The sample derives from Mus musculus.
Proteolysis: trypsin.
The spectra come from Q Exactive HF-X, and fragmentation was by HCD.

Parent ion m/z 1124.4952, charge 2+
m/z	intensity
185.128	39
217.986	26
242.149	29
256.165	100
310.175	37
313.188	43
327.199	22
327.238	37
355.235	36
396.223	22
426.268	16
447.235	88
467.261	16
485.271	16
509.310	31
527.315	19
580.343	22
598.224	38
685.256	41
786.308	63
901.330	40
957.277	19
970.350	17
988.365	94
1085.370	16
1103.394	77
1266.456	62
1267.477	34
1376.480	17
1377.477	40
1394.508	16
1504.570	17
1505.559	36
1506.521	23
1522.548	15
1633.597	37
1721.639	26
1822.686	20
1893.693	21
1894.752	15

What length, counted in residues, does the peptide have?
Residue count: 20.

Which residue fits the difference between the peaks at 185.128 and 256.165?
Measured gap 71.037 versus residue mass 71.037: a match to alanine (A).

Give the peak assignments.
310.175 = y2+ +YK; 447.235 = y3+ +H; 598.224 = y4+ +C[Trioxidation]; 685.256 = y5+ +S; 786.308 = y6+ +T; 901.330 = y7+ +D; 988.365 = y8+ +S; 1103.394 = y9+ +D; 1266.456 = y10+ +Y; 1394.508 = y11+ +Q; 1522.548 = y12+ +Q; 1721.639 = y14+ +AQ; 1822.686 = y15+ +T; 185.128 = b2+ +IA; 256.165 = b3+ +A; 355.235 = b4+ +V; 426.268 = b5+ +A; 527.315 = b6+ +T; 970.350 = y8-H2O+; 1085.370 = y9-H2O+; 1376.480 = y11-H2O+; 1377.477 = y11-NH3+; 1504.570 = y12-H2O+; 1505.559 = y12-NH3+; 1633.597 = y13-NH3+; 509.310 = b6-H2O+; 580.343 = b7-H2O+; 327.238 = a4+; 242.149 = int AAV; 313.188 = int AAVA

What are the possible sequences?
IAAVATAQQQYDSDTSC[Trioxidation]HYK
P(correct): 90%